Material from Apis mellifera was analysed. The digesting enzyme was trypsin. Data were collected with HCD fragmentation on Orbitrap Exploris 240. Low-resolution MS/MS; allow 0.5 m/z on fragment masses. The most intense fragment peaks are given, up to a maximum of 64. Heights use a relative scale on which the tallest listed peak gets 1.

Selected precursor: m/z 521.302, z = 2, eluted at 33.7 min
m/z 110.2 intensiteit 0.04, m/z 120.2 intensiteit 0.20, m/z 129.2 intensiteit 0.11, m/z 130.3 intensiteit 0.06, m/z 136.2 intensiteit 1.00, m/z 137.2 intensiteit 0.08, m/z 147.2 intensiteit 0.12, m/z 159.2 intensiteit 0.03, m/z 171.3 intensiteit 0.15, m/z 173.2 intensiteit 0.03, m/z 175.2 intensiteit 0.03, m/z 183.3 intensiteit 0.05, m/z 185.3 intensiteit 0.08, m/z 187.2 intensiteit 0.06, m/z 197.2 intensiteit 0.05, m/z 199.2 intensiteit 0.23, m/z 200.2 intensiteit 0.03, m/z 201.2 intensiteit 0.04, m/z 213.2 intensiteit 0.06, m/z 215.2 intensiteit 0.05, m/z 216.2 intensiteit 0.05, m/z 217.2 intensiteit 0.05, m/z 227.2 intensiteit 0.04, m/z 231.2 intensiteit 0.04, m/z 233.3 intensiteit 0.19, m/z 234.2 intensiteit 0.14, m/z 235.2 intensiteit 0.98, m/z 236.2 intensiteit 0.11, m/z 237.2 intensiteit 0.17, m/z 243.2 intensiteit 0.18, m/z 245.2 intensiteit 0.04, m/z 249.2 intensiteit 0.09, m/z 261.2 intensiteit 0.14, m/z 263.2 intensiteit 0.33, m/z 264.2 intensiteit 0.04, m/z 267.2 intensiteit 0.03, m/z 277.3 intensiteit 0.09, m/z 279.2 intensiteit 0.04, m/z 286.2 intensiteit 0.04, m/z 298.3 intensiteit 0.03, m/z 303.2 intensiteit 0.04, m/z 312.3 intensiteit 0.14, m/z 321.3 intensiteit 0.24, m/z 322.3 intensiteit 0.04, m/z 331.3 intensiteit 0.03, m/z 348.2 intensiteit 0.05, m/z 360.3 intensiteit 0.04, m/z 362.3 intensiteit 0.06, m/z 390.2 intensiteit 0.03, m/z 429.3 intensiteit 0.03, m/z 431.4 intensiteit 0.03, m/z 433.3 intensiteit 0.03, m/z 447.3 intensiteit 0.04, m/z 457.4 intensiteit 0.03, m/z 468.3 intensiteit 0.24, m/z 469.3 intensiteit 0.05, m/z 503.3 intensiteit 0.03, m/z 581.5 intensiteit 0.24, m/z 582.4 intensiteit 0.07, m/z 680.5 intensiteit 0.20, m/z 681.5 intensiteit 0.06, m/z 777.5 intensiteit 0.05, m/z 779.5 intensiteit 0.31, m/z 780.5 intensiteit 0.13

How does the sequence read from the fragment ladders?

The precursor's neutral mass is 1040.589 Da, given m/z 521.302 and charge 2+.

y series, read from the C-terminus, beginning at water plus a proton (19.018):
y1 147.2: +128.2 = K/Q
y2 234.2: +87.0 = S
y3 321.3: +87.1 = S
y4 468.3: +147.0 = F
y5 581.5: +113.2 = L/I
y6 680.5: +99.0 = V
y7 779.5: +99.0 = V
MH+ - last y ion: 262.1 = a gap consistent with D + F, or D + M(+15.99), or M + M, or V + Y

Take a proton (1.007) as the start and read the b series from the N-terminus:
b2 263.2: +262.2 = a gap consistent with D + F, or D + M(+15.99), or M + M, or V + Y
b3 362.3: +99.1 = V

Combined: <gap 262.2>VVLFSS(K/Q). These steps give only the mass of each gap. I and L are not distinguished.

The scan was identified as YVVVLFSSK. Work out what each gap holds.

262.2 = YV (calculated 262.132)
Calculated mass 1040.591 Da; observed 1040.589 Da.

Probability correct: 99%
Assignments:
- immonium F, 120.2
- y1-H2O+, 129.2
- y1+, 147.2
- y2-NH3+, 217.2
- y2+, 234.2
- a2+, 235.2
- b2-H2O+, 245.2
- b2+, 263.2
- y3-H2O+, 303.2
- y3+, 321.3
- b3+, 362.3
- y4+, 468.3
- y4+ isotope, 469.3
- y5+, 581.5
- y5+ isotope, 582.4
- y6+, 680.5
- y6+ isotope, 681.5
- y7+, 779.5
- y7+ isotope, 780.5